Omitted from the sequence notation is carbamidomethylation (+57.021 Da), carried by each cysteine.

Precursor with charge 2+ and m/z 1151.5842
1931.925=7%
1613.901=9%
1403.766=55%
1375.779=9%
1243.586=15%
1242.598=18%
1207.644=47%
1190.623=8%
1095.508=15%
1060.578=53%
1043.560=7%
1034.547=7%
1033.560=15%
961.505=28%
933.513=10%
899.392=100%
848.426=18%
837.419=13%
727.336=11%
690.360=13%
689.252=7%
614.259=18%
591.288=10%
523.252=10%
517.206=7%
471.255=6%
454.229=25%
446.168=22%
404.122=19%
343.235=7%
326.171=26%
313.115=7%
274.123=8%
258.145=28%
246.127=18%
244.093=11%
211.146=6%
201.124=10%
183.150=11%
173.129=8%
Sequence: SLGLPENHIVFPVPIDQCID[-18.0106]G
Chance of being right: 0.70
Competing matches: SLGLPENHIVFPVPID[-18.0106]QCIDG - 0.15
The doubt is over which residue is modified.
Protein: Neutrophil gelatinase-associated lipocalin (LCN2, P80188) | Residues: 178-198 | Organism: Homo sapiens | Precursor neutral mass: 2301.154 Da
Fragment assignments, taking the likeliest candidate: a_2 = 173.129, int(LP-CO) = 183.150, b_2 = 201.124, int(LP) = 211.146, int(EN) = 244.093, int(CI-CO) = 246.127, b_3 = 258.145, int(CI) = 274.123, int(PID) = 326.171, int(DQC) = 404.122, y_4 = 446.168, int(LPEN) = 454.229, int(IDQC) = 517.206, int(PENHI) = 591.288, int(PIDQC) = 614.259, y_6 = 689.252, int(PENHIV) = 690.360, b_8 = 848.426, y_8 = 899.392, a_9 = 933.513, b_9 = 961.505, b_10-NH3 = 1043.560, b_10 = 1060.578, y_10 = 1095.508, b_11-NH3 = 1190.623, b_11 = 1207.644, y_11 = 1242.598, a_13 = 1375.779, b_13 = 1403.766, b_15 = 1613.901, y_17 = 1931.925

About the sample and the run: The sample was obtained from Homo sapiens. Human fingertip amputations were treated with a silicone finger cap with a reservoir from which wound fluid was collected at regular intervals during regeneration. Wound fluid proteomes were profiled by gel-based LC-MS/MS to characterize four clinically defined regeneration phases (coagulation, hypergranulation, proliferation, epithelialization). Each wound fluid sample was separated on a gel and cut into several regions that were measured separately. Wound fluid proteins separated by gel; gel regions excised, reduced, alkylated, in-gel trypsin digested; retention time peptide standards spiked; nano-LC with trap column, 90 min gradient; Q Exactive HF data-dependent acquisition, label-free. Sample details: material: wound fluid; clinical group: fingertip amputation wound; treatment: silicone finger cap. The proteins were cleaved with trypsin. Run on Q Exactive HF.